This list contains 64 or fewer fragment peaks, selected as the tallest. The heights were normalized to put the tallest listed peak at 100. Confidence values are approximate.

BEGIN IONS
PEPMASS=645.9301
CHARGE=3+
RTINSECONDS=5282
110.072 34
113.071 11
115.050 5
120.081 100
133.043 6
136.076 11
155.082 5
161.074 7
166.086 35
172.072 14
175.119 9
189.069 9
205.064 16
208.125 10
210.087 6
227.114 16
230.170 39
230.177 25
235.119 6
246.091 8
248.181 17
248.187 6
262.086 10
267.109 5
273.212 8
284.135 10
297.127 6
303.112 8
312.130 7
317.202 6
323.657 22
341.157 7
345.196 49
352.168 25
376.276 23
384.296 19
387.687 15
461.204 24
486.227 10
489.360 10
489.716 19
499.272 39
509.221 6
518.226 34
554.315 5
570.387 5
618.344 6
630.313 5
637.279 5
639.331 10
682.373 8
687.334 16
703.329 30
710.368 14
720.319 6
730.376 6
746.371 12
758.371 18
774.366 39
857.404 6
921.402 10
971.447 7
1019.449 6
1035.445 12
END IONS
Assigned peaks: 166.09 (y1); 297.13 (y2); 345.20 (b1); 499.27 (b3); 703.33 (b5); 774.37 (b6); 921.40 (b7); 1035.45 (b9); 639.33 (b5-CH4SO); 710.37 (b6-CH4SO); 857.40 (b7-CH4SO); 971.45 (b9-CH4SO); 317.20 (a1); 746.37 (a6); 172.07 (internal GGG); 246.09 (internal GGM); 262.09 (internal GM[+15.9949]G); 303.11 (internal GGMG); 120.08 (immonium F); 230.17 (intact tag)
Proposed peptide: [+229.1629]-DPGM[+15.9949]GAM[+15.9949]GGMGGGMGGGMF
Reliability: fairly confident, 90%
Other candidates: none close
PTMs: a TMT 6/10/11-plex tag on the N-terminus, oxidation on M4 and oxidation on M7
Molecular formula: C74[13C]4H123N20[15N]O26S5
Share of listed intensity explained: 46%
Protein match: 60 kDa heat shock protein, mitochondrial (HSPD1, P10809)
Position in protein: 555-573
Taxon: Homo sapiens
Order not fixed by the main ion series: P2-G3, M4-G5, M10-G17

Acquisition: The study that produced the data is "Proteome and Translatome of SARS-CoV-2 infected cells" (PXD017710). The sample was sourced from Homo sapiens. Recorded for this sample: run type: fraction series; material: cells; fraction: 5. Enzyme: trypsin. Tandem mass spectra were obtained on Q Exactive HF by means of HCD fragmentation.